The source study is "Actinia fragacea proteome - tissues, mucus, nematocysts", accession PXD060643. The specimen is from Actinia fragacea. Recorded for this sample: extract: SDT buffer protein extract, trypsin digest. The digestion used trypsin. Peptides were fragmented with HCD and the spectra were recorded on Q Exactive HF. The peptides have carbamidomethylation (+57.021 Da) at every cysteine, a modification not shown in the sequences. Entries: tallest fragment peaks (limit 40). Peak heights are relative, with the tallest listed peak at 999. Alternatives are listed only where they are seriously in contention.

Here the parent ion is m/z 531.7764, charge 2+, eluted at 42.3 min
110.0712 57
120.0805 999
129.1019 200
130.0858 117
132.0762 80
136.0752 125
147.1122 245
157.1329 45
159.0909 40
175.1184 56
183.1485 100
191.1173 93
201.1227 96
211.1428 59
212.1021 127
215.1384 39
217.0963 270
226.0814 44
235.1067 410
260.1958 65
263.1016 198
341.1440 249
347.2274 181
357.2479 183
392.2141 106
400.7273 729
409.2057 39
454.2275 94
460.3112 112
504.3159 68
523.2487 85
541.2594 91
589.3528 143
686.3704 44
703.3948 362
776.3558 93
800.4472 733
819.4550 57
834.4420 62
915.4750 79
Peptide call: FDPNEISLK (almost certain)
Modifications: none; Elemental formula: C48H75N11O16; Calculated monoisotopic mass: 1061.5393 Da; Cleavages seen: 8 of 8; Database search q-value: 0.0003; Neutral mass: 1061.538 Da; Cleavage: one end was not made by the enzyme; Stretches of unproven order: none
Peak annotations:
| m/z | ion |
|---|---|
| 120.0805 | imm F |
| 129.1019 | y1-H2O |
| 130.0858 | y1-NH3 |
| 147.1122 | y1 |
| 201.1227 | internal IS |
| 212.1021 | internal PN |
| 235.1067 | a2 |
| 260.1958 | y2 |
| 263.1016 | b2 |
| 341.1440 | internal PNE |
| 347.2274 | y3 |
| 392.2141 | y7-NH3^2 |
| 400.7273 | y7^2 |
| 454.2275 | internal PNEI |
| 460.3112 | y4 |
| 541.2594 | internal PNEIS |
| 589.3528 | y5 |
| 686.3704 | y6-NH3 |
| 703.3948 | y6 |
| 800.4472 | y7 |
| 915.4750 | y8 |